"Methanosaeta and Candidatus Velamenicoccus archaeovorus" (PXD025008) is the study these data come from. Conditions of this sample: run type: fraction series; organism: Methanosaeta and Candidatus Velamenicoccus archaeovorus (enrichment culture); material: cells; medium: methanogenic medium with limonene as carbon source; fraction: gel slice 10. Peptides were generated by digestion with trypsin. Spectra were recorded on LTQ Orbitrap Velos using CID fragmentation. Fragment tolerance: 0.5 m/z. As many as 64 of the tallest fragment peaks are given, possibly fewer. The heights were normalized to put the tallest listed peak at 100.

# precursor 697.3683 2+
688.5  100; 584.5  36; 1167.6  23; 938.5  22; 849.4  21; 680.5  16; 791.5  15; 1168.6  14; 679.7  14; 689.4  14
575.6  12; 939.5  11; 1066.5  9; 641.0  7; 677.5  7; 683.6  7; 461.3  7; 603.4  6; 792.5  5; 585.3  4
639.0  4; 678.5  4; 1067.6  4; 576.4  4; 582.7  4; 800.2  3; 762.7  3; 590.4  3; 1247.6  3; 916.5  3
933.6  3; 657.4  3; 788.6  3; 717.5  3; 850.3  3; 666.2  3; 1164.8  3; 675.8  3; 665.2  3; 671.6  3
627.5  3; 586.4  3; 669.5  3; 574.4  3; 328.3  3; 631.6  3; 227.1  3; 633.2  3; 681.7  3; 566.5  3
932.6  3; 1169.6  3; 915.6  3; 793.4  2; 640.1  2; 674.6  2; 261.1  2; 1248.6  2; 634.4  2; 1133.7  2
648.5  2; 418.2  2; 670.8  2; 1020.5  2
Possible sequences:
- ILTQFNSESLNK: 99%
Matched intensity: 64%
Cleavages seen: 11 of 11
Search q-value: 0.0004
Peak assignments: 261.1 [y2] | 328.3 [b3] | 461.3 [y4] | 575.6 [y10-H2O^2+ or a5] | 584.5 [y10^2+] | 590.4 [y5] | 603.4 [b5] | 641.0 [y11^2+] | 677.5 [y6] | 688.5 [parent-H2O^2+] | 717.5 [b6] | 791.5 [y7] | 792.5 [y7 iso1] | 916.5 [b8-NH3] | 933.6 [b8] | 938.5 [y8] | 939.5 [y8 iso1] | 1020.5 [b9] | 1066.5 [y9] | 1067.6 [y9 iso1] | 1133.7 [b10] | 1167.6 [y10] | 1168.6 [y10 iso1] | 1247.6 [b11] | 1248.6 [b11 iso1]